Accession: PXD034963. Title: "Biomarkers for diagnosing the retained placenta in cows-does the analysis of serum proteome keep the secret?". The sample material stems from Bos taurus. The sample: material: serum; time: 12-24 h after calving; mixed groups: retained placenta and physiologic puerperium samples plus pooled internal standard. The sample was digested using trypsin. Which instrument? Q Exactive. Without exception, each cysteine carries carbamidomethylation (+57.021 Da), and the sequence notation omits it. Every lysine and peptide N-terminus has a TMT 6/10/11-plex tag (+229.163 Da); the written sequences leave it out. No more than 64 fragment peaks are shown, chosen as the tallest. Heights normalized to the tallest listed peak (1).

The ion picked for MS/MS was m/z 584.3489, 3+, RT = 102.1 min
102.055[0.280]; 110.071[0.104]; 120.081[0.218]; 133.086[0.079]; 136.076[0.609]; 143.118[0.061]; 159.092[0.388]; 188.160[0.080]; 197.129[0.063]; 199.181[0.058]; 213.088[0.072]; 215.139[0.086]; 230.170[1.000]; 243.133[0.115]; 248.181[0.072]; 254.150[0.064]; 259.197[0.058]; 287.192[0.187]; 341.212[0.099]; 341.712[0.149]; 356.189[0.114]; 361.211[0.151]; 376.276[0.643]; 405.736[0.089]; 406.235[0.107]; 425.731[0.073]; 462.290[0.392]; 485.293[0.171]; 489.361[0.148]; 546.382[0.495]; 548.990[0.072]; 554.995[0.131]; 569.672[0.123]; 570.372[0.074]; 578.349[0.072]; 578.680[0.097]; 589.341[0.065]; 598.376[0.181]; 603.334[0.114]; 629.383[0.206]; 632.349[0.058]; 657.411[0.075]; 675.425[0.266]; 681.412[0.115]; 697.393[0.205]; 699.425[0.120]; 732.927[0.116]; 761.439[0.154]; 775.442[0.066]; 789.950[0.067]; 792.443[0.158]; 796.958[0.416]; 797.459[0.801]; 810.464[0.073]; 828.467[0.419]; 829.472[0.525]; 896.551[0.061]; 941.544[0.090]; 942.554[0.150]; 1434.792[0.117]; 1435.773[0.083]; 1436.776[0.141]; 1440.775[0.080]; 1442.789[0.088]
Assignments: [(230.170, "intact tag"), (376.276, "y1"), (546.382, "y3"), (828.467, "b6"), (462.290, "y6^2+"), (102.055, "imm. E"), (287.192, "b1"), (598.376, "b4"), (485.293, "b3"), (489.361, "y2"), (699.425, "b5"), (732.927, "y11^2+"), (681.412, "b5-H2O"), (578.680, "parent-NH3^3+"), (941.544, "b7"), (810.464, "b6-H2O"), (578.349, "parent-H2O^3+"), (259.197, "a1")]
Candidates:
1. GPTLTEILEGLK with a sodium ion in place of a proton (+21.982 Da); the site is not settled, 0.90